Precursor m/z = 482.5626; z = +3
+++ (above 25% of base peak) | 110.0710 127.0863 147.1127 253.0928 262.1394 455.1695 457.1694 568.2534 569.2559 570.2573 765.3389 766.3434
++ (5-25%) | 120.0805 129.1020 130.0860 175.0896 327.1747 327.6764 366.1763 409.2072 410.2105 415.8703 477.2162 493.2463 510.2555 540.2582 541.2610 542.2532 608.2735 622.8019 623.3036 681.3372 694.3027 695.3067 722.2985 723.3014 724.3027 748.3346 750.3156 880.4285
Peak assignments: 110.0710 imm(H), 120.0805 imm(F), 129.1020 y1-H2O+, 130.0860 y1-NH3+, 147.1127 y1+, 175.0896 a2+, 262.1394 y2+, 366.1763 int HDI, 409.2072 y3+, 455.1695 b4+, 510.2555 y4+, 540.2582 a5+, 568.2534 b5+, 681.3372 b6+, 694.3027 y6+, 765.3389 y7+
Hits:
1. AMHDIIASD(-18.01)TFDK (toss-up, 45%)
2. AMHDIIAS(-18.01)DTFDK (toss-up, 40%)
Protein match: Periplasmic chaperone Spy (spy, Q8XDZ4) | Neutral mass: 1444.666 Da

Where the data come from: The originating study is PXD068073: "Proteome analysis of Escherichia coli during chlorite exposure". Material from Escherichia coli was analysed. Proteolytic enzyme: trypsin. The measurements were made on Orbitrap Astral.